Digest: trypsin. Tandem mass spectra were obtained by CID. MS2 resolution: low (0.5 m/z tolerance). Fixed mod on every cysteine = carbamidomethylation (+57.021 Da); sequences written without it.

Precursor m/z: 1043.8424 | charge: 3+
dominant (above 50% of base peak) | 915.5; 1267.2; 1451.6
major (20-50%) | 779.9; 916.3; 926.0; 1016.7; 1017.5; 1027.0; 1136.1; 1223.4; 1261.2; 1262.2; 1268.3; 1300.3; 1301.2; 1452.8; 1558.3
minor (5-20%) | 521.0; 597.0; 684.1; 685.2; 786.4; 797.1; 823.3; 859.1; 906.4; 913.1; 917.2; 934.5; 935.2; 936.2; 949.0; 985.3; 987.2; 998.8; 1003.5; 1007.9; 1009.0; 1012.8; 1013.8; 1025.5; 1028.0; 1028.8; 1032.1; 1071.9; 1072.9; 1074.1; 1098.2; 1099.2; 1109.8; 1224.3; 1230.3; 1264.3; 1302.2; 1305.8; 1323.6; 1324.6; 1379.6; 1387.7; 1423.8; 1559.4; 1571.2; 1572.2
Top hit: NIGAQIFDKPSEPSSPTVYDWLYSGETK
Confidence: 99%
Elemental formula: C142H209N33O47; Mass error: +2.4 ppm; Backbone bonds with an ion: 16 of 27; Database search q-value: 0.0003
Fragment assignments:
521.0 → y5
684.1 → y6
797.1 → y7
1098.2 → y9
1261.2 → y10
1558.3 → y13
823.3 → y14++
915.5 → y16++
1071.9 → y19++
1136.1 → y20++
1267.2 → y22++
1323.6 → y23++
1387.7 → y24++
949.0 → y25+++
1451.6 → y26++
597.0 → b6
859.1 → b8
987.2 → b9
1300.3 → b12
786.4 → b15++
935.2 → b18++
1016.7 → b19++
1074.1 → b20++
1223.4 → b22++
779.9 → y13++ or y7-NH3
1099.2 → y9 iso1
1262.2 → y10 iso1
1301.2 → b12 iso1
1559.4 → y13 iso1